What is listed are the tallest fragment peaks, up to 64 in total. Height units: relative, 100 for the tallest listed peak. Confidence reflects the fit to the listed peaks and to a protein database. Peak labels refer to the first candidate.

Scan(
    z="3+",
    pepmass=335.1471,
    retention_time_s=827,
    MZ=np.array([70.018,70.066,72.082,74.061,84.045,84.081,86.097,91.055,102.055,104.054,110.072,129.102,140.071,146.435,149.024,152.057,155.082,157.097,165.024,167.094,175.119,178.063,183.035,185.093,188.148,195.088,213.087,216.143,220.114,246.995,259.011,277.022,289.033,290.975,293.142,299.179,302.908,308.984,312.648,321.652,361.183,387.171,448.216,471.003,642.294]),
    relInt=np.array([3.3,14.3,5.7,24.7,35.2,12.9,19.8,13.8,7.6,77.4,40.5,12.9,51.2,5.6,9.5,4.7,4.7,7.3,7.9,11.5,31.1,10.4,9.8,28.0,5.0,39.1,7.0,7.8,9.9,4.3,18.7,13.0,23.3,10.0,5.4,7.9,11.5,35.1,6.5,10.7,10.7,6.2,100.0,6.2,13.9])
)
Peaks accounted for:
y1 +R	175.12
y3 +AD	361.18
y4 +S	448.22
y5^2+ +H	293.14
y6 +G	642.29
y6^2+	321.65
y7^2+ +M	387.17
y6-18^2+	312.65
b2-18	213.09
a1	102.06
imm T	74.06
imm E-18	84.05
imm M	104.05
imm H	110.07
Likeliest peptide: ETMGHSADR
Posterior probability: 0.99
Molecular formula: C38H62N14O16S
Share of listed intensity explained: 47%
Bonds covered: 6 of 8
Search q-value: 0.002

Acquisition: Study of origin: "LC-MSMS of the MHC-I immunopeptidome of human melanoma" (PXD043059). The sample was prepared from Homo sapiens. Conditions of this sample: extract: MHC class I immunoprecipitated peptides. No enzymatic digestion preceded the measurement of these peptides. Data acquired on orbitrap.